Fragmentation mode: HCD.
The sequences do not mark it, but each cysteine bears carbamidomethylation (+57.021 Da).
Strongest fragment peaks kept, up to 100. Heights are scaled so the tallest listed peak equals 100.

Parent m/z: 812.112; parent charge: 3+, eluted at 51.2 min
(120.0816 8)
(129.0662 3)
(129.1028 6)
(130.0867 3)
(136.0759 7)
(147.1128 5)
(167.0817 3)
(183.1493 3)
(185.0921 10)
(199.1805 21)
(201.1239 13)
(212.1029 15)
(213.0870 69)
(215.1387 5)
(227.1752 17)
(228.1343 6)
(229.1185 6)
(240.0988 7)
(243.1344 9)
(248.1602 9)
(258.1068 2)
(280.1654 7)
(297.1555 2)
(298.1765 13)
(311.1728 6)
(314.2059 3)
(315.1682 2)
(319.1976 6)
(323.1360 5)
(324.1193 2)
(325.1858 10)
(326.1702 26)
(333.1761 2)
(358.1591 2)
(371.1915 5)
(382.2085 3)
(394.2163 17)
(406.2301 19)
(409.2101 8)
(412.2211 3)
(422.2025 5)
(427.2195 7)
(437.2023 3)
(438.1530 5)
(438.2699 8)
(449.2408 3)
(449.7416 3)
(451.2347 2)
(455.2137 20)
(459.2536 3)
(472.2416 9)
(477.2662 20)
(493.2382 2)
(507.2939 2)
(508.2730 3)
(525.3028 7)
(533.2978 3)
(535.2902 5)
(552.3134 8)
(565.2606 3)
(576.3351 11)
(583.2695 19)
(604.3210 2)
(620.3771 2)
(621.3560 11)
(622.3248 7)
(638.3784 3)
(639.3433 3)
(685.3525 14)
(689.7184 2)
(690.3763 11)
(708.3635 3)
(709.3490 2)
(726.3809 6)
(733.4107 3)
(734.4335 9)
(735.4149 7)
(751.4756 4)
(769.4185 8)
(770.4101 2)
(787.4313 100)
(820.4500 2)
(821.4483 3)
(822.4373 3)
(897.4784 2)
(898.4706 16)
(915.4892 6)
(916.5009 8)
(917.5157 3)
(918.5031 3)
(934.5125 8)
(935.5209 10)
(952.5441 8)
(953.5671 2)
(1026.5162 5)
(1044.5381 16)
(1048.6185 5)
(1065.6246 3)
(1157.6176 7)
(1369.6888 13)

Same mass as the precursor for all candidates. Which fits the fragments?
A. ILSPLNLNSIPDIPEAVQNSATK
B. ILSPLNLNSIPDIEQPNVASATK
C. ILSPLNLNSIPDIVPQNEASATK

B

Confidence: good, 95%
Labelled peaks:
129.10  y1-H2O
130.09  y1-NH3
147.11  y1
167.08  int. SP-H2O
185.09  int. SP
199.18  a2
201.12  int. LS
212.10  int. PN
213.09  int. PD
215.14  int. IE-CO
227.18  b2
228.13  int. LN
229.12  int. DI
240.10  int. EQ-H2O
243.13  int. IE
248.16  y2
258.11  int. EQ
280.17  int. LSP-H2O
297.16  int. LNS-H2O
298.18  int. LSP
311.17  int. PNV
314.21  b3
315.17  int. LNS
319.20  y3
325.19  int. PLN
326.17  int. IPD
358.16  int. DIE
371.19  int. IEQ
382.21  int. PNVA
394.22  y8++
406.23  y4
412.22  int. SPLN
438.27  int. PLNL
449.24  y9-H2O++
455.21  int. PDIE
459.25  y5-H2O
477.27  y5
552.31  int. PLNLN
576.34  y6
583.27  int. PDIEQ
620.38  b6-H2O
621.36  b6-NH3
638.38  b6
639.34  int. PLNLNS
685.35  y13++
690.38  y7
751.48  b7
769.42  y8-H2O
770.41  y8-NH3
787.43  y8
897.48  y9-H2O
898.47  y9-NH3
915.49  y9
935.52  b9-NH3
952.54  b9
1026.52  y10-H2O
1044.54  y10
1065.62  b10
1157.62  y11
1369.69  y13